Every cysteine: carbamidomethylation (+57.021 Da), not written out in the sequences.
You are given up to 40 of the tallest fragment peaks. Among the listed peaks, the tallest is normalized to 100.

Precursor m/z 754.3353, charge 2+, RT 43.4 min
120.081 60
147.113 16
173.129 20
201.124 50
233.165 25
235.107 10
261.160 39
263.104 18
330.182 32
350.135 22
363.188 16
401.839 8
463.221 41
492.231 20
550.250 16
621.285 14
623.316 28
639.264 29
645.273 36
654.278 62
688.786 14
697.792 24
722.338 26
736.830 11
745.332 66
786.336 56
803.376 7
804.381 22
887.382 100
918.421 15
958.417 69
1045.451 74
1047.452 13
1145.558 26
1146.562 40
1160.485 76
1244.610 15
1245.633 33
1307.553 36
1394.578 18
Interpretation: LSFDSATFM(+15.99)ESEK
Confidence in the match: very high
Monoisotopic mass: 1506.6548 Da | Precursor error: +0.8 ppm | Cleavages seen: 11 of 12 | From protein: Calcineurin-binding protein cabin-1 (CABIN1, Q9Y6J0) | Position in protein: 456-468 | Species: Homo sapiens | Observed mass: 1506.656 Da | Order not fixed by the main ion series: S11-E12
Peaks accounted for:
- y7, 887.38
- y10, 1160.49
- y9, 1045.45
- y8, 958.42
- precursor-H2O^2+, 745.33
- y11^2+, 654.28
- imm F, 120.08
- y6, 786.34
- b2, 201.12
- b4, 463.22
- y11-H2O^2+, 645.27
- y11, 1307.55
- b3-H2O, 330.18
- y5, 639.26
- b7, 722.34
- y12^2+, 697.79
- internal SFD, 350.14
- y4, 492.23
- a2, 173.13
- y12, 1394.58
- internal FD, 263.10
- y3, 363.19
- y1, 147.11
- b5, 550.25
- y12-H2O^2+, 688.79
- b6, 621.29
- internal SF, 235.11

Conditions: Sample source (organism): Homo sapiens. The protein sample was treated with trypsin for digestion. Peptides were fragmented with HCD.